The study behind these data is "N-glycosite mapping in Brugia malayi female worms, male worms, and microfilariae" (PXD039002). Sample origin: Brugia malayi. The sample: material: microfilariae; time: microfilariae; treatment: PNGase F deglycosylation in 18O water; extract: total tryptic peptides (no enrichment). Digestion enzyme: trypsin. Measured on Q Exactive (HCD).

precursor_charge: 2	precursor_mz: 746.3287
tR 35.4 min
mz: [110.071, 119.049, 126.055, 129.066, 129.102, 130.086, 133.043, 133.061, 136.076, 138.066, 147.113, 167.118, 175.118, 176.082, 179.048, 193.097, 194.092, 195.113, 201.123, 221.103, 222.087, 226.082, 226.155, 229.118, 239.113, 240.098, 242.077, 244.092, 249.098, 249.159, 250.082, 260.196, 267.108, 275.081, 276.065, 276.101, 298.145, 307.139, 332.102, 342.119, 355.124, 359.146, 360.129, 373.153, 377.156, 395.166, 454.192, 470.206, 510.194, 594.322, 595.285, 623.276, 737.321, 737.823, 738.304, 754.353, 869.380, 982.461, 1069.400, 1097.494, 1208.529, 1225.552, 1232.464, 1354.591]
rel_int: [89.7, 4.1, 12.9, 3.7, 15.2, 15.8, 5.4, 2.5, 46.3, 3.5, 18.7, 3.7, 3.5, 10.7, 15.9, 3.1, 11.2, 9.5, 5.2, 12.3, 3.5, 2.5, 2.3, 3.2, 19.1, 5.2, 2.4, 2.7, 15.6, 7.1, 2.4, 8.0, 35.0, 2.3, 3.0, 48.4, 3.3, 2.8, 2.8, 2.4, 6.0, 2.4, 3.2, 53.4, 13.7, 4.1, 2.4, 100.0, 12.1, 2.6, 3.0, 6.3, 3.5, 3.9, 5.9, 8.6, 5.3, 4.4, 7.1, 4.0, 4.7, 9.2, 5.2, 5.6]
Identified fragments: 110.07 -> Imm-H | 129.10 -> y1-H2O+ | 130.09 -> y1-NH3+ | 133.04 -> Imm-C(cam) | 136.08 -> Imm-Y | 147.11 -> y1+ | 201.12 -> internal DI-CO | 229.12 -> internal DI | 239.11 -> a2+ | 244.09 -> internal QD | 249.10 -> b2-H2O+ | 260.20 -> y2+ | 267.11 -> b2+ | 275.08 -> internal C[+57.0215]GG | 276.07 -> internal DC[+57.0215] | 332.10 -> internal C[+57.0215]GGG | 377.16 -> b3-H2O+ | 395.17 -> b3+ | 510.19 -> b4+ | 594.32 -> y6+ | 595.29 -> a5+ | 623.28 -> b5+ | 737.32 -> parent-H2O++ | 737.82 -> parent-H2O++ isotope | 738.30 -> b6+ | 754.35 -> y7+ | 869.38 -> y8+ | 982.46 -> y9+ | 1069.40 -> b10+ | 1097.49 -> y10+ | 1208.53 -> y11-NH3+ | 1225.55 -> y11+ | 1232.46 -> b11+ | 1354.59 -> y12+
Candidate: HEQDIDC[+57.0215]GGGYIK
Confidence: 99%
Chemical formula: C62H94N18O23S
Error: -2.1 ppm
Matched intensity: 53%
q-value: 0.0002
Taxon: Brugia malayi
Neutral mass: 1490.643 Da
Residues whose order the peaks leave open: none